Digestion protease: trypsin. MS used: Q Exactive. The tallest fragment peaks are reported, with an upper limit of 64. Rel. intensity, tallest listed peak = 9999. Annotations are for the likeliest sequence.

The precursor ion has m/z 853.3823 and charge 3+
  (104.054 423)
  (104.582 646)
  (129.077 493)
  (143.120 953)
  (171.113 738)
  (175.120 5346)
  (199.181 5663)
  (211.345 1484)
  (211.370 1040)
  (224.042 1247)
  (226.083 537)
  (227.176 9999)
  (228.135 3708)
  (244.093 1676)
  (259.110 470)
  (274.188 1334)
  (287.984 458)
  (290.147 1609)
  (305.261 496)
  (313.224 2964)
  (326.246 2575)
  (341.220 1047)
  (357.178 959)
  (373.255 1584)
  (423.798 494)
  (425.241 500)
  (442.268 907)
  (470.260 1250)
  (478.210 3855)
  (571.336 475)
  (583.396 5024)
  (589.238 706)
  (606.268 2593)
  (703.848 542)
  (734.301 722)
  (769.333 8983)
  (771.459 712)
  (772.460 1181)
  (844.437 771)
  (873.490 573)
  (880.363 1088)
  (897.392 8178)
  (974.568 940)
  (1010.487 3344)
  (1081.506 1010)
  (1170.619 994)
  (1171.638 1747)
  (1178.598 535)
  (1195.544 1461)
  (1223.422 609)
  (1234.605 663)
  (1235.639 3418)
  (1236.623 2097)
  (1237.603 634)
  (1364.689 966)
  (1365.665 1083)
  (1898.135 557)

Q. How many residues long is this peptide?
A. 22 residues long.

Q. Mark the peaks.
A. y1 175.120, y2 290.147, y4 478.210, y5 606.268, y6 769.333, y7 897.392, y8 1010.487, y9 1081.506, y10 1195.544, b2 227.176, b3 326.246, b5 571.336, y5-17 589.238, y7-17 880.363, a2 199.181, internal NE-18 226.083, internal NE 244.093, immonium M 104.054

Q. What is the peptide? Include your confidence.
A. ILVMNEDGTM[Oxidation]NENALQYQGMDR
Confidence: highly likely, 85%
Competing matches: ILVM[Oxidation]NEDGTMNENALQYQGMDR, less likely, 15%

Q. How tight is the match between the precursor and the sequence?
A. From the calculated m/z, 853.3822, an error of +0.1 ppm follows.

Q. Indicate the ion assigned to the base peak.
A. Identity of m/z 227.176: b2 - the first 2 residues (IL), charge 1+.

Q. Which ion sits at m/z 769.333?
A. The identity of the m/z 769.333 peak is y6: the last 6 residues (YQGMDR), charge 1+.